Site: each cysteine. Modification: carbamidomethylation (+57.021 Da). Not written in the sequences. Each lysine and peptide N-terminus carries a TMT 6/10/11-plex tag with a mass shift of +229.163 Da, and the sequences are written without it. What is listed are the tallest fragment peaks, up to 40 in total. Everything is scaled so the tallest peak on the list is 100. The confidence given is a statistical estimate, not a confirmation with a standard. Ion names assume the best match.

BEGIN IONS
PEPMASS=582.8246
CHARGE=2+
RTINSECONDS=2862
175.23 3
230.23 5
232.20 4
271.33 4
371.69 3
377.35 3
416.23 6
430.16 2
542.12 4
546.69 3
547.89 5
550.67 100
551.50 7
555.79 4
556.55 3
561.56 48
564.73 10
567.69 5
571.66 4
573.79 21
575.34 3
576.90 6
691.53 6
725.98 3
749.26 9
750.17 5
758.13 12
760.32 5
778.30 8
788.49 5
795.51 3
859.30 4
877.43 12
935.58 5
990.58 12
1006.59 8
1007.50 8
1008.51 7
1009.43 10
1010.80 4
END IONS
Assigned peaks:
| m/z | ion |
|---|---|
| 175.23 | y1 |
| 416.23 | b2 |
| 561.56 | y5 |
| 573.79 | parent-H2O^2+ |
| 691.53 | b5 |
| 749.26 | y7 |
| 750.17 | y7 13C |
| 760.32 | b6-H2O |
| 778.30 | b6 |
| 859.30 | b7-H2O |
| 877.43 | b7 |
| 990.58 | b8 |
Hits:
1. GETSSSVLR (prob. 99%)
Chemical formula: C45[13C]4H86N13[15N]O18 | Theoretical neutral mass: 1163.6349 Da | Precursor mass error: -0.2 ppm | Matched intensity: 37% | Organism: Paratrimastix pyriformis | Precursor neutral mass: 1163.635 Da | Residues whose order the peaks leave open: G1-E2, T3-S4

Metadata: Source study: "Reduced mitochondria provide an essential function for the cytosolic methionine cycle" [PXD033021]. The biological source of the sample is Paratrimastix pyriformis. The sample: material: cells; tmt channels: differential centrifugation subcellular fractions (LOPIT). Proteolysis was carried out with trypsin. Spectra were recorded on Orbitrap Fusion using CID fragmentation. Fragments were measured at unit resolution, so match them within 0.5 m/z.